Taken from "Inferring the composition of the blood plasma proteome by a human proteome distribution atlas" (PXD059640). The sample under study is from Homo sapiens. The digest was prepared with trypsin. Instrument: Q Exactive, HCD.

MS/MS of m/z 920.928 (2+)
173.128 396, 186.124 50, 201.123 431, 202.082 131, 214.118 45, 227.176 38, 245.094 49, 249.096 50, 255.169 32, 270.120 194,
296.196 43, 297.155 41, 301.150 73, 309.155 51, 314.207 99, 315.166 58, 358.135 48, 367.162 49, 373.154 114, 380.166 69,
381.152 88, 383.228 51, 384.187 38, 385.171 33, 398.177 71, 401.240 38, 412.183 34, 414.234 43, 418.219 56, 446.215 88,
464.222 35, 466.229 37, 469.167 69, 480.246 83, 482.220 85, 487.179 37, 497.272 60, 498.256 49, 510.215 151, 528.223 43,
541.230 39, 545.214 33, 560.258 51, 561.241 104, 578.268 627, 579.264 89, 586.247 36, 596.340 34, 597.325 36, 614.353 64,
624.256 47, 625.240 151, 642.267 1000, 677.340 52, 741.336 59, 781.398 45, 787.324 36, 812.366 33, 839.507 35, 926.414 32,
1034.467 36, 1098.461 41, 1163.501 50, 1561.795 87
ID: SLLSNVEGDNAVPM(+15.99)QHN
Match probability: 99%
Modifications: oxidation on M14
Molecular formula: C75H121N23O29S
Share of listed intensity explained: 77%
Bond coverage: 12 of 16
Protein: Carbonic anhydrase 1 (CA1, P00915)
Residues: 229-245
Observed mass: 1839.841 Da
Explained peaks:
642.267 y5
578.268 y5-CH4SO
201.123 b2
173.128 a2
270.120 y2
625.240 y5-NH3
510.215 internal-PM(+15.99)QH
202.082 internal-SN
373.154 internal-PM(+15.99)Q
314.207 b3
381.152 y3-NH3
301.150 internal-SNV
398.177 y3
380.166 y3-H2O
614.353 b6
497.272 b5-H2O
741.336 y6
315.166 internal-LSN
677.340 y6-CH4SO
383.228 b4-H2O
186.124 internal-NV-CO
1163.501 y11-CH4SO
245.094 internal-PM(+15.99)
498.256 b5-NH3
358.135 internal-GDNA
214.118 internal-NV
296.196 b3-H2O
414.234 internal-LSNV
297.155 internal-LSN-H2O
1098.461 y10
227.176 internal-LL
401.240 b4
1034.467 y10-CH4SO
597.325 b6-NH3
596.340 b6-H2O
545.214 y4
812.366 y7
926.414 y8